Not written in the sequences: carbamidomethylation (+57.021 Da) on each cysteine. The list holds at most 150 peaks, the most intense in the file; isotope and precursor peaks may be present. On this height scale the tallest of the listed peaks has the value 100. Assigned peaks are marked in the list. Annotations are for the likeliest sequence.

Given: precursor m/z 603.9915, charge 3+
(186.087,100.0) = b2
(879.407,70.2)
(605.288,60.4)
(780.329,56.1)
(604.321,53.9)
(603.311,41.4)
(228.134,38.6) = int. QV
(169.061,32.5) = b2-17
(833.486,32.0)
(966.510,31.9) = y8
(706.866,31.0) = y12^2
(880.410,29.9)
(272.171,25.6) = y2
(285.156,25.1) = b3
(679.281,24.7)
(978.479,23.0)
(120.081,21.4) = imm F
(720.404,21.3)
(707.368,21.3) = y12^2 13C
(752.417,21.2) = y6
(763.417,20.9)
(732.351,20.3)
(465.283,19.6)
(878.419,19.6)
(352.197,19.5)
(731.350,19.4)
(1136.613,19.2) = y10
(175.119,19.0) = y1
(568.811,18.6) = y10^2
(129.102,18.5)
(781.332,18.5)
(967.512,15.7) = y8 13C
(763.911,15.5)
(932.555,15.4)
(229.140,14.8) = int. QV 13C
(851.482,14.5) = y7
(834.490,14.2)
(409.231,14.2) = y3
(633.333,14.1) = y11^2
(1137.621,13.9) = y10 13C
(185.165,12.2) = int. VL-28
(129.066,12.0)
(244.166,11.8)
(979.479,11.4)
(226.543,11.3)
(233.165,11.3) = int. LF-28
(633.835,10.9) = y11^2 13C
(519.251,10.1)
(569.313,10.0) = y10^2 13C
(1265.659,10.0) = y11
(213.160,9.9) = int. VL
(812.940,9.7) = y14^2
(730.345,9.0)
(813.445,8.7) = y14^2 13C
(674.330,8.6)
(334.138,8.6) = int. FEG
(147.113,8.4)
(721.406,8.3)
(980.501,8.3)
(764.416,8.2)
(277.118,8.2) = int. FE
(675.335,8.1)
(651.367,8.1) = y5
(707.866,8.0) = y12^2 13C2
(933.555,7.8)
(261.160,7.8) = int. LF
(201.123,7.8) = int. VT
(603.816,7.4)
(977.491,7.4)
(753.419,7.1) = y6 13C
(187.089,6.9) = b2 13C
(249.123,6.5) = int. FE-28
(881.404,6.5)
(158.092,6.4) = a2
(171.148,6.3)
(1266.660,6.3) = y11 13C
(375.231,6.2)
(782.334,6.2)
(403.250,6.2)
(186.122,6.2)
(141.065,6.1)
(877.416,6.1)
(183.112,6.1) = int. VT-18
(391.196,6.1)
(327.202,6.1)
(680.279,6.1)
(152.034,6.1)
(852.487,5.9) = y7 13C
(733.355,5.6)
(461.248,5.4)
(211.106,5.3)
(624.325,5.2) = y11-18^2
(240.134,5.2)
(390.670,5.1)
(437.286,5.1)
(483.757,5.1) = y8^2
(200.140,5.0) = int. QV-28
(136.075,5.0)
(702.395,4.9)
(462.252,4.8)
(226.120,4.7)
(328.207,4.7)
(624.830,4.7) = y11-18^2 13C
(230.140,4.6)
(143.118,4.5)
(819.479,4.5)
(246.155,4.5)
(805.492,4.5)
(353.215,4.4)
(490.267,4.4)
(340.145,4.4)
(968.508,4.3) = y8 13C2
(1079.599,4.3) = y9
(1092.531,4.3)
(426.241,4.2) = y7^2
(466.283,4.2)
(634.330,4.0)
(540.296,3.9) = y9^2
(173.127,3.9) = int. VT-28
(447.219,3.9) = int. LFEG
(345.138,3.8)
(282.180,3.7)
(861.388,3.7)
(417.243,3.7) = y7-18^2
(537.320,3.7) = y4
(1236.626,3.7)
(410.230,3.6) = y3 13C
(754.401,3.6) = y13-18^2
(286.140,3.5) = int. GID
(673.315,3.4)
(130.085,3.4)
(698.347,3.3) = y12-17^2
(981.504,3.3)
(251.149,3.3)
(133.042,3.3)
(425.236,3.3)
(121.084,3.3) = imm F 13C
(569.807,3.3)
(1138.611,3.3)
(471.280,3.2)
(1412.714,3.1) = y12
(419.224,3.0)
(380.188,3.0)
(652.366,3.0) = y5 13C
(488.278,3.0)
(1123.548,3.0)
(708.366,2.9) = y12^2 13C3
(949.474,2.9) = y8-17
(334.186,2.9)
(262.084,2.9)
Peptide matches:
1. GQVLFEGIDVTNKHPR, 0.99
Precursor mass error: -0.4 ppm | Explained intensity: 43% | Cleavages seen: 14 of 15 | Protein: ATPase component of uncharacterized ABC-type transporter (Ferpe_0005, H9U9H5) | Protein positions: 331-346 | Organism: Fervidobacterium pennivorans

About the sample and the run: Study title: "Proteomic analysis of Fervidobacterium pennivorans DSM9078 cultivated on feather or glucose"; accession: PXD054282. organism=Fervidobacterium pennivorans DSM 9078. Recorded for this sample: strain: DSM 9078; genome: CP003260. Enzyme: trypsin. Acquired on Orbitrap Exploris 480.